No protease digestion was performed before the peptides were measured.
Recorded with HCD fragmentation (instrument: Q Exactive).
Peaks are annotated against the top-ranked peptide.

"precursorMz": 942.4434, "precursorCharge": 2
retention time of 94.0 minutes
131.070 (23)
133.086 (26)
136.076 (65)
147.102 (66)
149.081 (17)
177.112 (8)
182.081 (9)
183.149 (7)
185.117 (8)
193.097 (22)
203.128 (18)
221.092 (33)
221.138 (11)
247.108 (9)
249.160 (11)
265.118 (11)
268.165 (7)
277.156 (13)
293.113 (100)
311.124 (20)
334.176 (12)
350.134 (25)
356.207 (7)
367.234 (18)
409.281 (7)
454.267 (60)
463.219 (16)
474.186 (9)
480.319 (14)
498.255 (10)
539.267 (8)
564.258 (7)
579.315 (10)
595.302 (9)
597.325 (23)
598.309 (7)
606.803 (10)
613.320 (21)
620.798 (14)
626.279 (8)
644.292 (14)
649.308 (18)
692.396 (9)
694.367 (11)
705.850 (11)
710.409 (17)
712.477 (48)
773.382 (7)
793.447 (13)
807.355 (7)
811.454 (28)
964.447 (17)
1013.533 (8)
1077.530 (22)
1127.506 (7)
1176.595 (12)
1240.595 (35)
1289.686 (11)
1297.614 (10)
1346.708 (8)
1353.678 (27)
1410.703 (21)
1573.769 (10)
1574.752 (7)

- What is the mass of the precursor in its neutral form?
  It is 1882.872 Da, since (m/z − 1.00728) × 2 gives that value.

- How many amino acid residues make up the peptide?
  Peptide length = 15 residues.

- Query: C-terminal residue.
  Tyrosine, i.e. Y.

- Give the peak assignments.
  182.081 (y1) | 311.124 (y2) | 474.186 (y3) | 644.292 (y5) | 807.355 (y6) | 964.447 (b8) | 1077.530 (b9) | 539.267 (b9^2) | 1240.595 (b10) | 620.798 (b10^2) | 1353.678 (b11) | 1410.703 (b12) | 705.850 (b12^2) | 1573.769 (b13) | 293.113 (y2-18) | 626.279 (y5-18) | 1013.533 (b9-64) | 1176.595 (b10-64) | 1289.686 (b11-64) | 1346.708 (b12-64) | 183.149 (a2) | 334.176 (int. YLG) | 350.134 (int. GYE) | 463.219 (int. LGYE) | 136.076 (Y immonium)

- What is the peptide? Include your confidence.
  IPSKM[+15.9949]DFELYLGYEY
How sure: 0.99

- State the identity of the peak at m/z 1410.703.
  The ion b12 accounts for m/z 1410.703: the first 12 residues (IPSKMDFELYLG), charge 1+.

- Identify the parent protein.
  Serotransferrin (TF, Q29443, Bos taurus), residues 328 to 342.

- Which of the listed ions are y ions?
  y1, y2, y3, y5 and y6.